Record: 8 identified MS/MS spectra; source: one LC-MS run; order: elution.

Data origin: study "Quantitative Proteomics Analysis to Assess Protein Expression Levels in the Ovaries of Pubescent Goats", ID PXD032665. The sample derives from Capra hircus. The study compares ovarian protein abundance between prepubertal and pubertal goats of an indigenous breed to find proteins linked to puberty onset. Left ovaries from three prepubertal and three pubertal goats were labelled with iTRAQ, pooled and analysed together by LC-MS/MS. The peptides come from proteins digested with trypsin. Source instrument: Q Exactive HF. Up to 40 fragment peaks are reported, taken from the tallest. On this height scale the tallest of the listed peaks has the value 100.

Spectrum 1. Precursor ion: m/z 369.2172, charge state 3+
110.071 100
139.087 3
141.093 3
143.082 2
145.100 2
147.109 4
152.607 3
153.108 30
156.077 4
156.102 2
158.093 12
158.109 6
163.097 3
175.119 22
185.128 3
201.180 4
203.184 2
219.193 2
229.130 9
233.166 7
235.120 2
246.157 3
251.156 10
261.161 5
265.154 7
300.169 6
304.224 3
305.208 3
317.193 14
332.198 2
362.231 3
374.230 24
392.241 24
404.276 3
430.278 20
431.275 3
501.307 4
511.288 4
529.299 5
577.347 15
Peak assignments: y(1) = 175.119, y(2) = 246.157, y(3) = 317.193, y(4) = 430.278, y(5) = 577.347, b(1) = 392.241, b(2) = 529.299, b(2)^2 = 265.154, y(1)-NH3 = 158.093, y(2)-NH3 = 229.130, y(3)-NH3 = 300.169, b(2)-H2O = 511.288, a(2) = 501.307, AA internal = 143.082, IA internal = 185.128, FI-CO internal = 233.166, FI internal = 261.161, FIA internal = 332.198, immonium H = 110.071
Likeliest peptide: (itraq8)-SHFIAAR (99%)
Calculated mass: 1104.6347 Da; Precursor mass error: -4.4 ppm; Residues whose order the peaks leave open: none

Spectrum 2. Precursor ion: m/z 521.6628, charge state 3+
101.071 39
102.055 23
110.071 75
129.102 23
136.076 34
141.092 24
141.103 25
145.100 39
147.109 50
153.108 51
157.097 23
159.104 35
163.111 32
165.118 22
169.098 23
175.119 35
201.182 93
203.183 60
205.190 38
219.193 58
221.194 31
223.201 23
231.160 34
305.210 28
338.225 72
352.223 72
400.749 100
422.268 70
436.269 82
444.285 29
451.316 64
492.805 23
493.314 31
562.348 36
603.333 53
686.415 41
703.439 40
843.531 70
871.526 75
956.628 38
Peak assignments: y(1) = 451.316, b(1)^2 = 231.160, b(3) = 703.439, b(3)^2 = 352.223, b(4)^2 = 400.749, b(5) = 871.526, b(5)^2 = 436.269, b(6)^2 = 492.805, y(2)-NH3 = 562.348, y(5)-NH3^2 = 422.268, b(3)-NH3 = 686.415, a(5) = 843.531, PA-CO internal = 141.103, PA internal = 169.098, immonium Q = 101.071, immonium E = 102.055, cleaved tag = 305.210
Likeliest peptide: (itraq8)-RLEPAIQK(itraq8) (99%)
Calculated mass: 1561.9765 Da; Precursor mass error: -6.4 ppm; Residues whose order the peaks leave open: L2-E3

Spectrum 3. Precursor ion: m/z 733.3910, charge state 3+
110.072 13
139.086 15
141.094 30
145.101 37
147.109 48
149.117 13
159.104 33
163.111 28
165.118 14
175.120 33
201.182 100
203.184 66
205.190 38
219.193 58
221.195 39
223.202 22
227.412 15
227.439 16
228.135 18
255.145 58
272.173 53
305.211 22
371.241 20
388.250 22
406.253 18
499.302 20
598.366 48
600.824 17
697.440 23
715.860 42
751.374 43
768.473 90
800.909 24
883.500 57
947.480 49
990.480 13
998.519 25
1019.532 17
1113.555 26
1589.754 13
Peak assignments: y(1) = 175.120, y(2) = 272.173, y(3) = 371.241, y(4) = 499.302, y(5) = 598.366, y(6) = 697.440, y(7) = 768.473, y(8) = 883.500, y(9) = 998.519, y(10) = 1113.555, b(5)^2 = 600.824, b(7)^2 = 715.860, b(8)^2 = 751.374, b(9)^2 = 800.909, y(2)-NH3 = 255.145, VQ internal = 228.135, cleaved tag = 305.211
Likeliest peptide: (itraq8)-TSC(cam)K(itraq8)DDDAVVQVPR (99%)
Calculated mass: 2197.1622 Da; Precursor mass error: -5.0 ppm; Residues whose order the peaks leave open: T1-K4

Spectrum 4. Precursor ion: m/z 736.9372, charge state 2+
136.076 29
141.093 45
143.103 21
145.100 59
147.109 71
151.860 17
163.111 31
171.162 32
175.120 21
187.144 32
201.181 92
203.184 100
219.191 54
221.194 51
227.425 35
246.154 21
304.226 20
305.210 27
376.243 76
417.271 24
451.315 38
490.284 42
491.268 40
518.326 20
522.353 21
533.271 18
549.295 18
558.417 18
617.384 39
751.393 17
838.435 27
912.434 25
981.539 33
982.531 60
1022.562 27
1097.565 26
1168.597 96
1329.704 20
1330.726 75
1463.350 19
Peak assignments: y(1) = 451.315, y(2) = 522.353, b(1) = 376.243, b(2) = 490.284, b(4) = 751.393, b(5) = 838.435, b(7) = 1022.562, cleaved tag = 305.210
Likeliest peptide: (itraq8)-ANFNSIAK(itraq8) (99%)
Calculated mass: 1471.8608 Da; Precursor mass error: -0.7 ppm; Organism: Capra hircus; Residues whose order the peaks leave open: F3-N4

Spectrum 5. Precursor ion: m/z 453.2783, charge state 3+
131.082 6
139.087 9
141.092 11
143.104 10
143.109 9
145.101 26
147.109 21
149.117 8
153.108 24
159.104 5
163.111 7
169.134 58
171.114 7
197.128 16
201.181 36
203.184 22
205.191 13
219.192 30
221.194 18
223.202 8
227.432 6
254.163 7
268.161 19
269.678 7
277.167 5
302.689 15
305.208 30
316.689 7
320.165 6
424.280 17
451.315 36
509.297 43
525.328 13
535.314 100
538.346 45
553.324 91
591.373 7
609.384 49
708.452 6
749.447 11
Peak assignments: y(1) = 451.315, y(2) = 538.346, y(2)^2 = 269.678, y(3) = 609.384, y(4) = 708.452, b(2) = 553.324, b(4) = 749.447, y(3)-H2O = 591.373, b(2)-H2O = 535.314, a(1) = 424.280, a(2) = 525.328, PV-CO internal = 169.134, VA internal = 171.114, PV internal = 197.128, cleaved tag = 305.208
Likeliest peptide: (itraq8)-FTPVASK(itraq8) (99%)
Calculated mass: 1356.8227 Da; Precursor mass error: -7.1 ppm; Residues whose order the peaks leave open: F1-T2

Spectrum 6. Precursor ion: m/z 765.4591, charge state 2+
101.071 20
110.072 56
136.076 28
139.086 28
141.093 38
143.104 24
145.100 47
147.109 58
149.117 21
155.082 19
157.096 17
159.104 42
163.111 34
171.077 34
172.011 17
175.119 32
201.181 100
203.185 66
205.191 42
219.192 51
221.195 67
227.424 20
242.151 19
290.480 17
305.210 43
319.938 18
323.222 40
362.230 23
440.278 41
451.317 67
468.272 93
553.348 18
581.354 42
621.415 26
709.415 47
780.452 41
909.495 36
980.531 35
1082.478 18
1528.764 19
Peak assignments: y(1) = 451.317, y(3) = 621.415, b(1) = 468.272, b(2) = 581.354, b(3) = 709.415, b(4) = 780.452, b(5) = 909.495, b(6) = 980.531, a(1) = 440.278, immonium Q = 101.071, immonium Y = 136.076, cleaved tag = 305.210
Likeliest peptide: (itraq8)-YLQAEAVK(itraq8) (99%)
Calculated mass: 1528.9075 Da; Precursor mass error: -2.5 ppm; Residues whose order the peaks leave open: none

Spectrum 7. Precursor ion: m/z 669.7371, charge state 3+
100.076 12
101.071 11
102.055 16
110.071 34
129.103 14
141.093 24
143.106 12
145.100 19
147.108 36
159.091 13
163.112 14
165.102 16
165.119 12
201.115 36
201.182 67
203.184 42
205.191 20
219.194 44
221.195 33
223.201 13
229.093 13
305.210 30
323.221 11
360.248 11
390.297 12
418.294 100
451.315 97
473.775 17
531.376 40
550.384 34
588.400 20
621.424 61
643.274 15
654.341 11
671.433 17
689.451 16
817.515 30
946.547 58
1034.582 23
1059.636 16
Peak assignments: y(1) = 451.315, y(2) = 550.384, y(3) = 621.424, b(1) = 418.294, b(2) = 531.376, b(3) = 588.400, b(4) = 689.451, b(5) = 817.515, b(6) = 946.547, b(7) = 1059.636, b(4)-H2O = 671.433, a(1) = 390.297, NN internal = 229.093, immonium Q = 101.071, immonium E = 102.055, cleaved tag = 305.210
Likeliest peptide: (itraq8)-ILGTQELNNVAVK(itraq8) (99%)
Calculated mass: 2006.1985 Da; Precursor mass error: -4.5 ppm; Residues whose order the peaks leave open: N8-V10

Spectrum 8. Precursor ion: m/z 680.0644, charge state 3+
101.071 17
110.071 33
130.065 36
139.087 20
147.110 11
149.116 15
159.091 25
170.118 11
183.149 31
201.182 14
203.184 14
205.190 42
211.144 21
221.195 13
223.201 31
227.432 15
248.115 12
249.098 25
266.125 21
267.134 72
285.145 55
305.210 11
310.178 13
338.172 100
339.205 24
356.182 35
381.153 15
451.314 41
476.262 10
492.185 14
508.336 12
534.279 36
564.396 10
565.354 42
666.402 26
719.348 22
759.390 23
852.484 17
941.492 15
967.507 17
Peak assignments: y(1) = 451.314, y(2) = 564.396, b(2) = 534.279, b(4) = 759.390, b(6)-H2O = 941.492, immonium Q = 101.071, cleaved tag = 305.210
Likeliest peptide: (itraq8)-NDPQLSLISAMIK(itraq8) (90%)
Calculated mass: 2037.1754 Da; Precursor mass error: -2.0 ppm; Residues whose order the peaks leave open: N1-D2, P3-Q4, L5-M11